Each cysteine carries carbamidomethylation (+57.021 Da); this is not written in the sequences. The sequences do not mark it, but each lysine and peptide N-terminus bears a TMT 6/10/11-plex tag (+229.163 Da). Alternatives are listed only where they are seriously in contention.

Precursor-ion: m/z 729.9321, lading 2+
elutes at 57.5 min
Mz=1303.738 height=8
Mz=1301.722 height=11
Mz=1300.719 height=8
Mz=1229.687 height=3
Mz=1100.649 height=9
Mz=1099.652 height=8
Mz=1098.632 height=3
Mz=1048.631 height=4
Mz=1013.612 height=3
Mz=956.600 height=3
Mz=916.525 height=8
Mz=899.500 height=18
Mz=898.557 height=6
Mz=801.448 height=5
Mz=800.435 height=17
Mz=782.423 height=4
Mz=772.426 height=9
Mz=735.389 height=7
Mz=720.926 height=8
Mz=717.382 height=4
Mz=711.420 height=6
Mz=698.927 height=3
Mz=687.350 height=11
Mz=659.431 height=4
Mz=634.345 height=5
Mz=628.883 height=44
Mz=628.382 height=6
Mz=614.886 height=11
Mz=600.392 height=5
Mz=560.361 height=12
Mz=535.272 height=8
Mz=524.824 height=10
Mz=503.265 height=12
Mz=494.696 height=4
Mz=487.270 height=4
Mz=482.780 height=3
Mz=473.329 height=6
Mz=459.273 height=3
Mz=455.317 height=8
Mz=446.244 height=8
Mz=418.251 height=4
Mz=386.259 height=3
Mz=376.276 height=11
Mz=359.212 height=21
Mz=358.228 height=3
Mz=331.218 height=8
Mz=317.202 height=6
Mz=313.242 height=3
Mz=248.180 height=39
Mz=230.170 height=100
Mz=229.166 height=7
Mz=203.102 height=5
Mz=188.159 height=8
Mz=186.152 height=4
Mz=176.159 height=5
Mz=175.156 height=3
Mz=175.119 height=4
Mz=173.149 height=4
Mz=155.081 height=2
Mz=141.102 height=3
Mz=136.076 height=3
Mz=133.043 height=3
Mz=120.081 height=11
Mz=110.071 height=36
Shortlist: {"ESGPSLVKPS": 0.99}
Chemical formula: C59[13C]8H113N13[15N]2O20
Monoisotopic mass: 1457.8495 Da
Mass error: +0.1 ppm
Explained intensity: 48%
Measured neutral mass: 1457.850 Da
Peptide ends: one end was not made by the enzyme
Order taken from the database: P4-S5, P9-S10
Peak labels:
ion	m/z
y2	203.102
cleaved tag	230.170
a1	331.218
b1	359.212
a2	418.251
b2	446.244
b3	503.265
y3	560.361
b8^2	628.883
y4	659.431
b5	687.350
p-H2O^2	720.926
b6-H2O	782.423
b6	800.435
b7	899.500
y7	956.600
y8	1013.612
y9	1100.649

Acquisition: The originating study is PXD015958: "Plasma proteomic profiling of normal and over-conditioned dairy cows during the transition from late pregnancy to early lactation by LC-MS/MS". The sample was obtained from Bos taurus. Experimental condition: strain: Holstein; material: blood plasma. Peptides were produced with trypsin as the protease. Mass spectrometer used: Q Exactive Plus.